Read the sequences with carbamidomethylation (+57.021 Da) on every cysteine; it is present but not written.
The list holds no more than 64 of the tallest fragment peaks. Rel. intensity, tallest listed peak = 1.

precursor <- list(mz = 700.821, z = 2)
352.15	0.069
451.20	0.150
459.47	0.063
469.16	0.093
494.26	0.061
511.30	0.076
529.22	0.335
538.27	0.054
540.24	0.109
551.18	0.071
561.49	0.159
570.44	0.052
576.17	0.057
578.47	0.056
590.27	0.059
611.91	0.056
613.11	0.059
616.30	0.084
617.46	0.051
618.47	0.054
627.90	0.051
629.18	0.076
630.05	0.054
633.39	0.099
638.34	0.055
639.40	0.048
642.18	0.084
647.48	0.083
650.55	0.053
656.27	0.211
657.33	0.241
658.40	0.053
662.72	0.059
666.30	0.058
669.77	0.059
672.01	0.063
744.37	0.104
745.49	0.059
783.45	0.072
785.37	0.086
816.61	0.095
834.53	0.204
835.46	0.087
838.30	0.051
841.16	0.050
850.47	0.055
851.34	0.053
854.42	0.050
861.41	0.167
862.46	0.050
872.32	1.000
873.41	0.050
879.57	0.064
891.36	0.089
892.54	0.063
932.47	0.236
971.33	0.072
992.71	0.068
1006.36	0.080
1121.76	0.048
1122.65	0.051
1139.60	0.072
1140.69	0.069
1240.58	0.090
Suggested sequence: SNDLVSQFDSFAA
How sure: firm
Alternative assignments: -
PTMs: none
Formula: C61H89N15O23
Monoisotopic mass: 1399.6256 Da
Backbone bonds with an ion: 6 of 12
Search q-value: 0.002
Protein: P95 outer membrane protein (P95, Q601C2)
Residues: 784-796
Species: Mesomycoplasma hyopneumoniae
Order not fixed by the main ion series: S1-V5, S10-F11
Explained peaks:
872.32 y8
529.22 b5
657.33 y6
744.37 b7
1240.58 b11
891.36 b8
785.37 y7
616.30 b6
1006.36 b9
511.30 b5-H2O
892.54 b8 iso1
745.49 b7 iso1
658.40 y6 iso1
854.42 y8-H2O

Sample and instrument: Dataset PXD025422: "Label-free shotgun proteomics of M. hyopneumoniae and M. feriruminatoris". Species in the dataset: Mesomycoplasma hyopneumoniae 232 and Mycoplasma feriruminatoris. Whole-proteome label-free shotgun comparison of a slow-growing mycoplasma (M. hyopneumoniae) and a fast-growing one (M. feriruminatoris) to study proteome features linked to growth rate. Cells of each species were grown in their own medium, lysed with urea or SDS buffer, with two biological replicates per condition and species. Recorded for this sample: strain: 232; material: cells; medium: Hayflick medium without glucose with 0.5% sodium pyruvate; time: 48 h growth. Cleavage enzyme: trypsin. Instrument and fragmentation method: LTQ Orbitrap Velos, CID. Fragment tolerance: 0.5 m/z.